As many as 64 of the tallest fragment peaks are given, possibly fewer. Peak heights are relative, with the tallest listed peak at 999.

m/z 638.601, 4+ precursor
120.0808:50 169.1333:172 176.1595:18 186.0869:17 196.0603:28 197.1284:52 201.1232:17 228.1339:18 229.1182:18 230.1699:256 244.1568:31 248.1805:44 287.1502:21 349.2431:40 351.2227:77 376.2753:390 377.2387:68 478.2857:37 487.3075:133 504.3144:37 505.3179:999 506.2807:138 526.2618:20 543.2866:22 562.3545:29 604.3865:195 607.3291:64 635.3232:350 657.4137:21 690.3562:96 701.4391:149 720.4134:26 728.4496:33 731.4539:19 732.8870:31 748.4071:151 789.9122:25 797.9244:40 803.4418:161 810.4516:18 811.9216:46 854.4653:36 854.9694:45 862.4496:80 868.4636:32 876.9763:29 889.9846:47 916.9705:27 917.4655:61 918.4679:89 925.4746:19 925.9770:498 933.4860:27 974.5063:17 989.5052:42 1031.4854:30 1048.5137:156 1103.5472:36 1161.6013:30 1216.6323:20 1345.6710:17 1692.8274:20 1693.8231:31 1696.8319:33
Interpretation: (tmt)-FEELNADLFRGTLDPVEK(tmt)
How sure: 0.99
Close rivals: nothing close
Modifications: a TMT 6/10/11-plex tag on the N-terminus and a TMT 6/10/11-plex tag on K18; Calculated monoisotopic mass: 2550.3735 Da; Share of listed intensity explained: 80%; Bonds covered: 15 of 17; Source protein: Heat shock cognate 71 kDa protein (HSPA8, P11142); Position in protein: 302-319; Organism: Homo sapiens; Order not shown by the fragments: F9-R10, G11-T12
Matched peaks: y2 (505.3179) | b14(2+) (925.9770) | y1 (376.2753) | b3 (635.3232) | intact tag (230.1699) | y3 (604.3865) | int(PV-CO) (169.1333) | b7 (1048.5137) | b4 (748.4071) | y4 (701.4391) | b2 (506.2807) | y2-H2O (487.3075) | b5 (862.4496) | y4(2+) (351.2227) | b1 (377.2387) | a3 (607.3291) | b14-NH3(2+) (917.4655) | int(PV) (197.1284) | imm F (120.0808) | b12(2+) (811.9216) | a1 (349.2431) | a2 (478.2857) | b13(2+) (868.4636) | y2-H2O(2+) (244.1568) | b10(2+) (732.8870) | b8 (1161.6013) | b7-NH3 (1031.4854) | b14-H2O(2+) (916.9705) | b6 (933.4860) | a4 (720.4134) | int(DL) (229.1182) | int(LN) (228.1339) | b15(2+) (974.5063) | int(DL-CO) (201.1232) | int(NA) (186.0869)

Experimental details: Species of origin: Homo sapiens. Recorded for this sample: material: lung tissue; clinical group: never-smoker lung adenocarcinoma without EGFR or ALK alteration; extract: tryptic peptides, high-pH reversed-phase fraction, global proteome; fraction: 19. The protein sample was treated with trypsin for digestion. Run on Q Exactive, fragmented with HCD.